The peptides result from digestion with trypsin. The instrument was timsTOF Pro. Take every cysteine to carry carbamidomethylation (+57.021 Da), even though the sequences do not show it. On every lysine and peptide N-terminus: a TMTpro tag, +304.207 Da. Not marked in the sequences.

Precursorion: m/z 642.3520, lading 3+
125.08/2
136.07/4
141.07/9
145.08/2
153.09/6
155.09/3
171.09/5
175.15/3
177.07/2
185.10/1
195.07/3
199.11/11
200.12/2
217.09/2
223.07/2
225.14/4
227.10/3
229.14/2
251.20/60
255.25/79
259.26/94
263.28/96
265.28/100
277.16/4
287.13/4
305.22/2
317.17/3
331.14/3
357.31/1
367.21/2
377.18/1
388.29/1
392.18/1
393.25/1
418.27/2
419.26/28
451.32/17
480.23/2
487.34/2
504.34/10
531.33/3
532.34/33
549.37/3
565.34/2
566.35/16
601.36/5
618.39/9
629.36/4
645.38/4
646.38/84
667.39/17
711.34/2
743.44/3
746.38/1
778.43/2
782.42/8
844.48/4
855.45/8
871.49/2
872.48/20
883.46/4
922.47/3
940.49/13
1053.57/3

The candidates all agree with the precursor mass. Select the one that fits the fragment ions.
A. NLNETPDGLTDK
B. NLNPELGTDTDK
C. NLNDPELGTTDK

Best fit: B
Matched fragment ions of the b and y series: 6 for A, 12 for B and 6 for C.

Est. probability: 99%
Peak assignments: y1 = 451.32, y2 = 566.35, y3 = 667.39, y4 = 782.42, y5 = 883.46, y6 = 940.49, y7 = 1053.57, b1 = 419.26, b2 = 532.34, b3 = 646.38, b4 = 743.44, b5 = 872.48, y6-H2O = 922.47, b3-NH3 = 629.36, b5-NH3 = 855.45, a2 = 504.34, a3 = 618.39, a5 = 844.48